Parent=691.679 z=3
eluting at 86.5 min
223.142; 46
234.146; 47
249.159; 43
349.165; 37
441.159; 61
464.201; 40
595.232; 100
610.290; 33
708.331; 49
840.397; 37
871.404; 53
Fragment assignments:
234.146 y2
349.165 y3
464.201 y4
595.232 y5
708.331 y6
Candidates, best first:
1. VDQAYTLLAQVYIMDDSK [90%]
Formula: C92H145N21O31S; Theoretical neutral mass: 2072.0136 Da; Intensity explained: 50%; Backbone bonds with an ion: 5 of 17; From protein: Elongation factor Ts (tsf, Q04HW4); Neutral mass: 2072.015 Da; Stretches of unproven order: V1-Y12, S17-K18

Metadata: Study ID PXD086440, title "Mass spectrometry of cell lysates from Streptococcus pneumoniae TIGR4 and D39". The study's record names Streptococcus pneumoniae TIGR4 and Streptococcus pneumoniae D39. Cell lysates of Streptococcus pneumoniae strains TIGR4, a TIGR4 prp deletion mutant and D39 were fractionated by size-exclusion chromatography to identify an unknown protease. Protein bands from SDS-PAGE of the collected fractions were excised and identified by LC-MS/MS. Protease: trypsin. Instrument for these spectra: Q Exactive HF.